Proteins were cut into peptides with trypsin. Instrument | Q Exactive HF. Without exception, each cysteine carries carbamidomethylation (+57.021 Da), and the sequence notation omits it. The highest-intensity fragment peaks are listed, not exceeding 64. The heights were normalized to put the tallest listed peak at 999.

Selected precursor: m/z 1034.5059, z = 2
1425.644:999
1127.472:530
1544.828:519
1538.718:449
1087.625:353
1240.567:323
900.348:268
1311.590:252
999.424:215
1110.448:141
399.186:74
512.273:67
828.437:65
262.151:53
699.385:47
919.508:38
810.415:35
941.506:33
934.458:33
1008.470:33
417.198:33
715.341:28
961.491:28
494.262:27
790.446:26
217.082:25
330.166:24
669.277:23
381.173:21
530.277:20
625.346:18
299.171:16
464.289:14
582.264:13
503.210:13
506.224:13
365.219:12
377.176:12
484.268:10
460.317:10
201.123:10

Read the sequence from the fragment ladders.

The neutral mass of the precursor (m/z 1034.5059, 2+) is 2066.997 Da.

y series (read from the C-terminus; start 19.018, water plus a proton):
y2 262.151: +243.133 = a gap consistent with D + K, or R + S
y3 377.176: +115.025 = D
y4 506.224: +129.048 = E
y5 669.277: +163.053 = Y
y7 900.348: +231.071 = a gap consistent with A + C(+57.02)
y8 999.424: +99.076 = V
y9 1127.472: +128.048 = Q
y10 1240.567: +113.095 = L/I
y11 1311.590: +71.023 = A
y12 1425.644: +114.054 = N
y13 1538.718: +113.074 = L/I
Whole peptide (MH+) minus the last y ion: 529.29 = an unread stretch

b ions, from the N-terminus, starting at a proton (1.007):
b2 217.082: +216.075 = a gap consistent with D + T, or E + S
b3 330.166: +113.084 = L/I
b4 417.198: +87.032 = S
b5 530.277: +113.079 = L/I
b(n) 828.437: +298.160 = an unread stretch

These steps get as far as <gap 216.075>LSLLNALQV<gap 231.071>YED<gap 243.133>, leaving the gaps open. Any L could be I.

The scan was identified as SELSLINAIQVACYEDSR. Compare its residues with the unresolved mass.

SE accounts for the 216.075 gap (calc. 216.075).
AC(cam) accounts for the 231.071 gap (calc. 231.068).
SR accounts for the 243.133 gap (calc. 243.133).
The peptide's calculated mass is 2066.994 Da.

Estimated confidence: 99%
Fragment annotation: internal LS 201.123, b(2) 217.082, y(2) 262.151, internal INA 299.171, b(3) 330.166, y(3) 377.176, b(4)-H2O 399.186, b(4) 417.198, y(4) 506.224, b(5)-H2O 512.273, b(5) 530.277, b(6)-H2O 625.346, y(5) 669.277, b(8) 828.437, y(7) 900.348, y(8) 999.424, y(9)-NH3 1110.448, y(9) 1127.472, y(10) 1240.567, y(11) 1311.590, y(12) 1425.644, y(13) 1538.718